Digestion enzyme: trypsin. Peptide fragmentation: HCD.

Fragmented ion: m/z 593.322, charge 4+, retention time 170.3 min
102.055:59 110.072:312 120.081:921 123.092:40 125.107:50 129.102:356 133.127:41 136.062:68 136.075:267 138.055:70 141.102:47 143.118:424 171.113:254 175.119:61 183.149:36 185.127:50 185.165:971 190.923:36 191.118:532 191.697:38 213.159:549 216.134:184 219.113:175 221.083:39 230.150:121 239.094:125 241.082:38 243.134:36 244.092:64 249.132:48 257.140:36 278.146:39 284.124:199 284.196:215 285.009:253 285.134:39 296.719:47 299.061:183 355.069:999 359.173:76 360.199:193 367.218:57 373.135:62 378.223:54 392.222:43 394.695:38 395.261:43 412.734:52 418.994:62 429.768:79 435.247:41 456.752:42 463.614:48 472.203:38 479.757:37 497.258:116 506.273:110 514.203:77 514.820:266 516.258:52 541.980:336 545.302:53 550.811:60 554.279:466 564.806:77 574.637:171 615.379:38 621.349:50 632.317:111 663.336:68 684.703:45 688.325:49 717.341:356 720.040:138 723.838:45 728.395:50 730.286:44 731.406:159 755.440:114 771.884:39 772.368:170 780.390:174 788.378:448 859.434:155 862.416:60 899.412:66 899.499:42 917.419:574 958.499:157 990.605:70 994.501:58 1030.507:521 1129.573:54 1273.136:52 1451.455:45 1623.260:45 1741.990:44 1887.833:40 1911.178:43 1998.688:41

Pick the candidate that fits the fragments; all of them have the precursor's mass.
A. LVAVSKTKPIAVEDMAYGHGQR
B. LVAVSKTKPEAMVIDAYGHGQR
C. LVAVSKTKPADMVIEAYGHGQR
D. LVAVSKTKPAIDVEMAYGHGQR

Candidate C. Count of matched b and y ions: 16 for A, 16 for B, 21 for C and 17 for D.

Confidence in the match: high, 99%
Interpreted peaks: immonium E 102.06 | immonium H 110.07 | immonium Y 136.08 | y1 175.12 | a2 185.17 | b2 213.16 | y4²⁺ 249.13 | internal PAD 284.12 | b3 284.20 | y6²⁺ 359.17 | y3 360.20 | y7²⁺ 394.70 | y4 497.26 | y5 554.28 | b12²⁺ 621.35 | y18³⁺ 663.34 | y12²⁺ 688.33 | y6 717.34 | y20³⁺ 720.04 | y13²⁺ 723.84 | y14²⁺ 772.37 | y7 788.38 | y8-H2O 899.41 | y8 917.42 | y18²⁺ 994.50 | y9 1030.51 | y10 1129.57